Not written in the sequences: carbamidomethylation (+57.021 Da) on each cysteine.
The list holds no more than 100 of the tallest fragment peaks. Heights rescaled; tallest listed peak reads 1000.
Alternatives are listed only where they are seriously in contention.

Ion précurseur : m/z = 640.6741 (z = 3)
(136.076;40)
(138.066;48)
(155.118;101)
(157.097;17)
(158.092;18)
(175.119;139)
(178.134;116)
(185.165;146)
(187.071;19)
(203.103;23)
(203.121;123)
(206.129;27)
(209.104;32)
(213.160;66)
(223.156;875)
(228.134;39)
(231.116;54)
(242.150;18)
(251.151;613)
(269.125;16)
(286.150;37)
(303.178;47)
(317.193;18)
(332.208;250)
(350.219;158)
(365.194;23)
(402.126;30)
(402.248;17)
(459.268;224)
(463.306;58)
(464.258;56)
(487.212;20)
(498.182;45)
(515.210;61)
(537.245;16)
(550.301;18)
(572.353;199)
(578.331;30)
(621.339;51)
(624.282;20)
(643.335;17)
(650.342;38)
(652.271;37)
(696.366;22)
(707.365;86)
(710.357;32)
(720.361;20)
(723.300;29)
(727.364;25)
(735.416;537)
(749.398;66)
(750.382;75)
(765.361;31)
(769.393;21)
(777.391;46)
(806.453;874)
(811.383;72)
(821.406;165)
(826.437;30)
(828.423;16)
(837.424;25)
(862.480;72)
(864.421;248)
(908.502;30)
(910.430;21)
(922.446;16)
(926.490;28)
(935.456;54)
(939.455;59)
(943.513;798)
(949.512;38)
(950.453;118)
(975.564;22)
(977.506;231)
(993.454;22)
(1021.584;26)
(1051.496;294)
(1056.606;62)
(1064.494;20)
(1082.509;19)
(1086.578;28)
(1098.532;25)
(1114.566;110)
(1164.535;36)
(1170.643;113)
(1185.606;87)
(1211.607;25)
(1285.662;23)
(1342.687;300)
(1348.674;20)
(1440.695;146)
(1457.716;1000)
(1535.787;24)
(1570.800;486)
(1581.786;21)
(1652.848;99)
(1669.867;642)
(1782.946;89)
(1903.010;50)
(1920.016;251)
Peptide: HIVIN[+0.9840]GDNLHAYLGVQR
Conf.: very high, 99%
Molecular formula: C85H134N26O25
Calculated monoisotopic mass: 1919.0013 Da
Explained intensity: 79%
Backbone bonds with an ion: 16 of 16
Neutral mass: 1919.000 Da
Residues the ladder does not order: none
Peak identities: 136.076 immonium Y, 157.097 internal-GV, 158.092 y1-NH3, 175.119 y1, 185.165 internal-IV-CO, 209.104 internal-HA, 213.160 internal-IV, 223.156 a2, 228.134 internal-NL, 251.151 b2, 286.150 y2-NH3, 303.178 y2, 332.208 b3-H2O, 350.219 b3, 365.194 internal-NLH, 402.126 internal-N[+0.9840]GDN, 402.248 y3, 459.268 y4, 463.306 b4, 572.353 y5, 578.331 b5, 643.335 y11++, 720.361 y13-H2O++, 735.416 y6, 750.382 b7, 777.391 y14-NH3++, 806.453 y7, 826.437 y15-H2O++, 864.421 b8, 926.490 y8-NH3, 943.513 y8, 949.512 a9, 977.506 b9, 1056.606 y9, 1086.578 a10, 1114.566 b10, 1170.643 y10, 1185.606 b11, 1285.662 y11, 1342.687 y12, 1348.674 b12, 1440.695 y13-NH3, 1457.716 y13, 1570.800 y14, 1652.848 y15-NH3, 1669.867 y15, 1782.946 y16, 1920.016 precursor

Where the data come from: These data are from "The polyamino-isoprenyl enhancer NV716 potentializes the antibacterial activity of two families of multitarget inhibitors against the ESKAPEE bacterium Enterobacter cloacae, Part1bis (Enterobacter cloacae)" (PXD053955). The sample was sourced from Enterobacter cloacae. Cleavage enzyme: trypsin. The instrument was Q Exactive Plus. Note that fragments of known charge are reported as if singly charged.